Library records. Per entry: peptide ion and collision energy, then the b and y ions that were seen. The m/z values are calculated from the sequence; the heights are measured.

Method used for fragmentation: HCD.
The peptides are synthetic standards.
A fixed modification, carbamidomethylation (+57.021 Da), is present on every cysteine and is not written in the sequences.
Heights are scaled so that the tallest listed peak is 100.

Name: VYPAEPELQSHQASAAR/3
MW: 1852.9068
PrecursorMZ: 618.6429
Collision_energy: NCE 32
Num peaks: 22
175.119 7 y1
246.156 2 y2
263.139 9 b2
317.193 2 y3
370.694 3 y7^2
404.225 6 y4
414.210 3 y8^2
475.262 14 y5
478.239 4 y9^2
534.781 12 y10^2
599.302 5 y11^2
603.321 14 y6
647.829 100 y12^2
712.350 14 y13^2
740.380 11 y7
747.868 19 y14^2
796.395 24 y15^2
827.412 19 y8
955.470 12 y9
1068.554 6 y10
1197.597 2 y11
1294.650 11 y12

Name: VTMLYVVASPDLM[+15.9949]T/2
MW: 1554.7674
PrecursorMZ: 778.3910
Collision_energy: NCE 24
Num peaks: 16
120.066 9 y1
201.123 7 b2
267.101 38 y2
332.164 13 b3
380.185 13 y3
445.248 22 b4
592.265 100 y5
608.311 51 b5
679.297 86 y6
707.380 55 b6
750.334 42 y7
806.448 22 b7
849.402 61 y8
877.485 18 b8
948.471 16 y9
1111.534 14 y10

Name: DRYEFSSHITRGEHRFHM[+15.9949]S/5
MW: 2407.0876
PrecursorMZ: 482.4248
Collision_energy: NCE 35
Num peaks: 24
106.050 35 y1
253.085 13 y2
272.135 44 b2
282.624 6 b4^2
356.158 1 b5^2
390.144 1 y3
399.674 2 b6^2
415.690 7 y6^2
435.199 40 b3
462.895 4 y11^3
508.581 33 y12^3
526.915 4 b13^3
537.592 21 y13^3
564.241 100 b4
566.602 24 y14^3
615.625 6 y15^3
637.296 7 y10^2
693.838 15 y11^2
711.310 13 b5
762.368 4 y12^2
798.342 4 b6
805.884 2 y13^2
849.400 2 y14^2
885.374 4 b7

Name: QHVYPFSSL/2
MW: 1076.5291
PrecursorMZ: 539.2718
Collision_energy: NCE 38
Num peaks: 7
110.071 13 Imm-H
132.102 100 y1
219.134 56 y2
266.125 43 b2
365.193 83 b3
528.257 51 b4
625.309 11 b5

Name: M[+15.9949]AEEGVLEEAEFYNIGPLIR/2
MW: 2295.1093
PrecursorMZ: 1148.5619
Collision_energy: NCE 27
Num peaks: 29
175.119 15 y1
219.080 29 b2
288.203 3 y2
348.122 28 b3
477.165 25 b4
498.340 33 y4
534.186 20 b5
555.361 100 y5
633.255 47 b6
668.445 19 y6
746.339 28 b7
782.488 40 y7
875.382 16 b8
945.552 44 y8
1004.424 16 b9
1075.461 13 b10
1092.620 36 y9
1204.504 10 b11
1221.663 46 y10
1292.700 54 y11
1351.572 6 b12
1421.742 51 y12
1514.635 4 b13
1550.785 65 y13
1663.869 79 y14
1741.763 7 b15
1762.937 5 y15
1819.959 18 y16
1949.001 5 y17

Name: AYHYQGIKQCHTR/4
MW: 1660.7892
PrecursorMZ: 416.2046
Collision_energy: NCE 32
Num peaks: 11
175.119 100 y1
276.167 40 y2
372.167 42 b3
413.226 56 y3
415.208 63 y6^2
476.570 38 y11^3
500.261 28 y8^2
573.256 80 y4
645.822 42 y10^2
701.315 87 y5
829.410 28 y6

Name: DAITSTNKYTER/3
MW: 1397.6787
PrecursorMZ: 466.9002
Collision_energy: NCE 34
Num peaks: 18
175.119 42 y1
187.071 42 b2
284.640 1 y4^2
300.155 6 b3
304.162 7 y2
348.687 6 y5^2
401.203 3 b4
405.209 32 y3
405.709 14 y6^2
456.233 28 y7^2
499.749 50 y8^2
550.273 100 y9^2
568.273 67 y4
606.815 19 y10^2
642.333 2 y11^2
696.367 23 y5
810.410 23 y6
911.458 15 y7